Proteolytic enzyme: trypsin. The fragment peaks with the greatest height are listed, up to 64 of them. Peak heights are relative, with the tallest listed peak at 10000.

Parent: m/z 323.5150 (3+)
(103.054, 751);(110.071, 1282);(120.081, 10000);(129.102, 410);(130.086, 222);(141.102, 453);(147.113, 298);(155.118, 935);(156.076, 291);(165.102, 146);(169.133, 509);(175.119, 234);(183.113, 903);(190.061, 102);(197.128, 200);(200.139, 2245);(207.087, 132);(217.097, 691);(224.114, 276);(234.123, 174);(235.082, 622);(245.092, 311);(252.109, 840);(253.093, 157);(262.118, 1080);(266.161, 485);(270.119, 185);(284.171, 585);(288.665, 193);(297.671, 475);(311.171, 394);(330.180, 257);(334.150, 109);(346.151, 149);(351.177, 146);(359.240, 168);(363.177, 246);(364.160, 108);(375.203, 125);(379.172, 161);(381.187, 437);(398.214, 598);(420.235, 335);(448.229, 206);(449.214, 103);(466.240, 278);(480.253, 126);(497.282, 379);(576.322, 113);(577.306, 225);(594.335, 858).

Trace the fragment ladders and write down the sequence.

Precursor: m/z 323.5150; charge: 3+; neutral mass: 967.523 Da.

Reading the y ions from the C-terminus, with water plus a proton (19.018) as the start:
y1 147.113: +128.095 = K
y2 284.171: +137.058 = H
y3 398.214: +114.043 = N
y4 497.282: +99.068 = V
y5 594.335: +97.053 = P
Final y -> MH+: 374.20 = residues not identified by this step

Starting from a proton (1.007), the b series reads from the N-terminus:
b2 262.118: +261.111 = maybe F + N; order not shown
b3 375.203: +113.085 = L/I

Partial sequence: [261.111]LPVNHK. Read L as L or I.

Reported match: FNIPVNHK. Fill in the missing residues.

- FN: calculated 261.111, observed 261.111
Its calculated mass is 967.524 Da, and the precursor gives 967.523.

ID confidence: 99%
Matched peaks: 120.081 Imm-F, 110.071 Imm-H, 262.118 b2, 594.335 y5, 252.109 int. NH, 398.214 y3, 284.171 y2, 169.133 int. PV-CO, 266.161 y2-H2O, 297.671 y5^2, 381.187 y3-NH3, 129.102 y1-H2O, 311.171 int. PVN, 497.282 y4, 245.092 b2-NH3, 147.113 y1, 224.114 int. NH-CO, 577.306 y5-NH3, 130.086 y1-NH3, 448.229 int. PVNH, 197.128 int. PV, 234.123 a2, 351.177 int. VNH, 480.253 y4-NH3, 375.203 b3